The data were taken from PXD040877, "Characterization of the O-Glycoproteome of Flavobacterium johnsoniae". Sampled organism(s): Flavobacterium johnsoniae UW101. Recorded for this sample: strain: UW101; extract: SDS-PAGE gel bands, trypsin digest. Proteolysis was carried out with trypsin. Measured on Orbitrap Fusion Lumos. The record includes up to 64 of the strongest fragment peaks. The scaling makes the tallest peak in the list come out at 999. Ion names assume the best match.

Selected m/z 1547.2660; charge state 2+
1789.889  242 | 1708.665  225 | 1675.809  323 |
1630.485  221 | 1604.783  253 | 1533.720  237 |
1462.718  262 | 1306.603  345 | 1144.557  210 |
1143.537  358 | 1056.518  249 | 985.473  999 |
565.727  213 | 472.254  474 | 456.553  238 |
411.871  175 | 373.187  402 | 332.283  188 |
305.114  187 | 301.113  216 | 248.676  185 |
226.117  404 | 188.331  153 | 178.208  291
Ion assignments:
985.473 → y8
1056.518 → y9 +A
1143.537 → y10 +S
1306.603 → y11 +Y
1533.720 → y13 +NL
1604.783 → y14 +A
1675.809 → y15 +A
301.113 → DGQ internal
373.187 → PQF internal
472.254 → PQFV internal
Candidates:
- GIDGQPQFVISYIAANLYSAPTTSNYFR	fairly high
Formula: C142H209N35O43
Intensity explained: 55%
Cleavages seen: 7 of 27
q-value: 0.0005